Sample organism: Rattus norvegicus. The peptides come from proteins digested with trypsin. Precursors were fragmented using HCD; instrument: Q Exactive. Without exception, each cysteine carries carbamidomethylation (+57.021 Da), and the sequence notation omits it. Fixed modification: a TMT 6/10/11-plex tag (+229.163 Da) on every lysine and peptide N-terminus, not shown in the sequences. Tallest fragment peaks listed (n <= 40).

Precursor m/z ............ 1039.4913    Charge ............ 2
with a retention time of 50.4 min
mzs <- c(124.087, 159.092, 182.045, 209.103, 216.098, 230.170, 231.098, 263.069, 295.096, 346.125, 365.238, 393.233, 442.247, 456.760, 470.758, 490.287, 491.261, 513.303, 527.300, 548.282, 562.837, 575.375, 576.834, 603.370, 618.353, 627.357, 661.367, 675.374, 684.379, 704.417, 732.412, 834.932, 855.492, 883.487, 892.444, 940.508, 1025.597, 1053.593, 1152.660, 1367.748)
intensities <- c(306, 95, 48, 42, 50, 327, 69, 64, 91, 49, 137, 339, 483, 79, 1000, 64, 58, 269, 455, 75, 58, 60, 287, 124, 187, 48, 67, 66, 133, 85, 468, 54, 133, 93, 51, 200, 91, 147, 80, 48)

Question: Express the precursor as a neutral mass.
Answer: Mass (neutral) 2076.968 Da, computed as (m/z − 1.00728) × 2.

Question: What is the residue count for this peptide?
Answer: A total of 15 residues.

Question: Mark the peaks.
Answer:
y2+	295.096
b1+	393.233
b2+	490.287
b3+	603.370
b4+	732.412
b8+	1152.660
b8++	576.834
b9++	627.357
b10+	1367.748
b10++	684.379
b12++	834.932
b13++	892.444
y2-CH4SO+	231.098
y3-CH4SO+	346.125
b9-H2O++	618.353
b10-H2O++	675.374
a1+	365.238
a3+	575.375
a4+	704.417
imm. W	159.092
cleaved tag	230.170

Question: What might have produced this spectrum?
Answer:
1) YPIEHGIITNWDDM[Oxidation]E, 0.99

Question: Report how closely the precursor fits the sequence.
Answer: Calculated m/z 1039.4906 implies an error of +0.7 ppm.

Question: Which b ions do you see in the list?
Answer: b1, b2, b3, b4, b8, b9, b10, b12 and b13.

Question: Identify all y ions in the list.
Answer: y2.

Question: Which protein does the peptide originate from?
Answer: Actin, alpha skeletal muscle (Acta1, P68136), residues 71 to 85 (shared; other genes: 3).